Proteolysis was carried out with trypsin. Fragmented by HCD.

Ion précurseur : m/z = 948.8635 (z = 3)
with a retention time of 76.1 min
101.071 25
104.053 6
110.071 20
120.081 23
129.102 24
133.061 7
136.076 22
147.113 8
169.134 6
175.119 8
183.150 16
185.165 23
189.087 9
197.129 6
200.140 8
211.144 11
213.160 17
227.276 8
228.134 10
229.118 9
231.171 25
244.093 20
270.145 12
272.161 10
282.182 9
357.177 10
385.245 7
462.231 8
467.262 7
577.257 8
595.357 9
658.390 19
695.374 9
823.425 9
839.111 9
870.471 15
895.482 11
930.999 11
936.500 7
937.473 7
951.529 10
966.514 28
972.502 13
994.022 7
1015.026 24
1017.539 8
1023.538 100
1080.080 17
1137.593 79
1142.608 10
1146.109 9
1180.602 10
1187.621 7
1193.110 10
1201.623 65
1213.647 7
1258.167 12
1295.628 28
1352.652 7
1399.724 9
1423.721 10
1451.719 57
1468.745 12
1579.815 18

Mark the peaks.
imm. Q at 101.071; imm. F at 120.081; imm. Y at 136.076; int(PI-CO) at 183.150; b2 at 189.087; int(NI-CO) at 200.140; int(PI) at 211.144; y2-H2O at 213.160; int(NI) at 228.134; int(ID) at 229.118; y2 at 231.171; int(DQ) at 244.093; b3-H2O at 270.145; int(PIA) at 282.182; int(IDQ) at 357.177; int(PIAAN) at 467.262; b6 at 658.390; b8 at 870.471; b16++ at 895.482; b17++ at 930.999; b18++ at 966.514; b19-NH3++ at 1015.026; b9 at 1017.539; b19++ at 1023.538; b20++ at 1080.080; b21++ at 1137.593; b10 at 1180.602; b22-NH3++ at 1193.110; b22++ at 1201.623; b23++ at 1258.167; b11 at 1295.628; b12 at 1352.652; a13 at 1423.721; b13 at 1451.719; b14 at 1579.815

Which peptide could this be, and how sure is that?
- TSVLTRPDFYDGVKPIAANIDQIVIV (90%)

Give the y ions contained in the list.
y2.

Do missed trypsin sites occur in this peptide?
There are none.

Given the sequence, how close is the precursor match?
Calculated m/z 948.8550 implies an error of +8.9 ppm.